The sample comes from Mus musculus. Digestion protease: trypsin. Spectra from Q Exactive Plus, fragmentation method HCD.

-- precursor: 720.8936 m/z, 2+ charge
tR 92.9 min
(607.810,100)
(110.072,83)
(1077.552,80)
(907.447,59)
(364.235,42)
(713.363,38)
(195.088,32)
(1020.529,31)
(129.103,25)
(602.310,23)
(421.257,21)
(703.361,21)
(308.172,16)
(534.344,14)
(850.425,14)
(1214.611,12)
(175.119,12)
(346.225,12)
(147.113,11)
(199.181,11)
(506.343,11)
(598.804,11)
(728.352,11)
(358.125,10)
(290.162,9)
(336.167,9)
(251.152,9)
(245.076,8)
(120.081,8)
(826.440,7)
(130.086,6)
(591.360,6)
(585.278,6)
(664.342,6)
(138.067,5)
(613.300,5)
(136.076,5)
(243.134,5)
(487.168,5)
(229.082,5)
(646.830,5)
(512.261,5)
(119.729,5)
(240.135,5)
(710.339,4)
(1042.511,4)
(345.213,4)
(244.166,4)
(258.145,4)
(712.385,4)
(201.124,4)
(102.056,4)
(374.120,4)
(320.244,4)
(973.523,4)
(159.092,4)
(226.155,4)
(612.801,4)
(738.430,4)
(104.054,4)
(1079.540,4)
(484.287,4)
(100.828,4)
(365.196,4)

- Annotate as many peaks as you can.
  y1 = 175.119; y5 = 602.310; y6 = 703.361; y7 = 850.425; y8 = 907.447; y9 = 1020.529; y10 = 1077.552; y11 = 1214.611; y11^2 = 607.810; b3 = 364.235; b4 = 421.257; b5 = 534.344; b6 = 591.360; b7 = 738.430; y5-NH3 = 585.278; y11-H2O^2 = 598.804; b3-H2O = 346.225; a2 = 199.181; a5 = 506.343; p-NH3^2 = 712.385; internal HG = 195.088; internal LH = 251.152; internal LHG = 308.172; internal HGLG = 365.196; Imm-M = 104.054; Imm-H = 110.072; Imm-F = 120.081

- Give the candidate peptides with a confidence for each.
  ILHGLGFTPAMQR, probability 0.99

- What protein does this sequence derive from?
  ATP-binding cassette sub-family F member 2 (Abcf2, Q99LE6), residues 216 to 228.

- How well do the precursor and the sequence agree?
  Calculation gives m/z 720.8926, hence an error of +1.3 ppm.